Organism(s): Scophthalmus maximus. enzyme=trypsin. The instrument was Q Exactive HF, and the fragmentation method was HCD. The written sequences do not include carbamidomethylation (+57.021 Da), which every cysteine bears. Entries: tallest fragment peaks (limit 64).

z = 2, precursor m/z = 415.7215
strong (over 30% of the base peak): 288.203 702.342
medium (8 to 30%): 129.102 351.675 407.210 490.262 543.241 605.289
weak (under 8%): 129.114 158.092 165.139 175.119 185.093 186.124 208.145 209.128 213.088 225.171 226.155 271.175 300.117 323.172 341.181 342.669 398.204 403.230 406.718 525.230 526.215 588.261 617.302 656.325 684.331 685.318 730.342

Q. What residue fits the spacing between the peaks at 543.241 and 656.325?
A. With a residue mass of 113.084, leucine or isoleucine (L/I) matches the gap of 113.084.

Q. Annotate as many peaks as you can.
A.
m/z 129.114: immonium R
m/z 158.092: y1-NH3+
m/z 175.119: y1+
m/z 185.093: int. PD-CO
m/z 208.145: b2-H2O+
m/z 209.128: b2-NH3+
m/z 213.088: int. PD
m/z 226.155: b2+
m/z 271.175: y2-NH3+
m/z 288.203: y2+
m/z 300.117: int. PDS
m/z 323.172: b3-H2O+
m/z 341.181: b3+
m/z 342.669: y6-H2O++
m/z 351.675: y6++
m/z 403.230: y3+
m/z 406.718: precursor-H2O++
m/z 407.210: precursor-NH3++
m/z 490.262: y4+
m/z 525.230: b5-H2O+
m/z 526.215: b5-NH3+
m/z 543.241: b5+
m/z 588.261: y5-NH3+
m/z 605.289: y5+
m/z 656.325: b6+
m/z 684.331: y6-H2O+
m/z 685.318: y6-NH3+
m/z 702.342: y6+

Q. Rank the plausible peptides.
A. KPDSDLR
Assignment confidence: high
Close rivals: none close

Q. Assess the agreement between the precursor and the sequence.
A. Calc. m/z 415.7220, error -1.1 ppm.

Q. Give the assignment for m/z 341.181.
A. mz=341.181; ion=b3+; description=the first 3 residues (KPD), charge 1+

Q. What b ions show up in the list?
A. b2, b3, b5 and b6.

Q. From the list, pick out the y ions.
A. y1, y2, y3, y4, y5 and y6.